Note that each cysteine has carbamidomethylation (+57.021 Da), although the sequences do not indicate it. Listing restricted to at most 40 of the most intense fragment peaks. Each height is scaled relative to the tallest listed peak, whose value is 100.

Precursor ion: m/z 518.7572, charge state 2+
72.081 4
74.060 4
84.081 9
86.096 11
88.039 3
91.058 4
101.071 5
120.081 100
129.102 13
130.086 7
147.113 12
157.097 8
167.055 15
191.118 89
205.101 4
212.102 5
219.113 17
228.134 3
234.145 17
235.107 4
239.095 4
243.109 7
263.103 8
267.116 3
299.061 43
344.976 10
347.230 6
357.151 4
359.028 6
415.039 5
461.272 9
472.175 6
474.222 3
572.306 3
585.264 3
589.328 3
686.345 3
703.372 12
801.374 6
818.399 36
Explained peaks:
y1 +K	147.11
y2 +S	234.15
y3 +L	347.23
y4 +N	461.27
y5 +Q	589.33
y6 +N	703.37
y7 +D	818.40
b2 +AF	219.11
y1-H2O	129.10
y1-NH3	130.09
y5-NH3	572.31
y6-NH3	686.35
y7-NH3	801.37
a2	191.12
internal NL	228.13
internal FD-CO	235.11
internal NQ	243.11
internal FD	263.10
internal NQN	357.15
internal DNQN	472.18
imm K-NH3	84.08
imm L/I	86.10
imm D	88.04
imm Q	101.07
imm F	120.08
Putative peptide: AFDNQNLSK
Estimated probability: 99%
Next best: nothing close
Molecular formula: C44H69N13O16
Precursor mass error: +1.3 ppm
Matched intensity: 76%
Bonds covered: 7 of 8
Taxon: Helicobacter pylori
Order not fixed by the main ion series: A1-F2

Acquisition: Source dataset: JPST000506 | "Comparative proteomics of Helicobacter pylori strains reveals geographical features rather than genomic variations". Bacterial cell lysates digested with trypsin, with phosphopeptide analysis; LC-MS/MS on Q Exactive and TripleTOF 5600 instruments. Sample details: organism: Helicobacter pylori. Enzymatic digestion was performed using trypsin.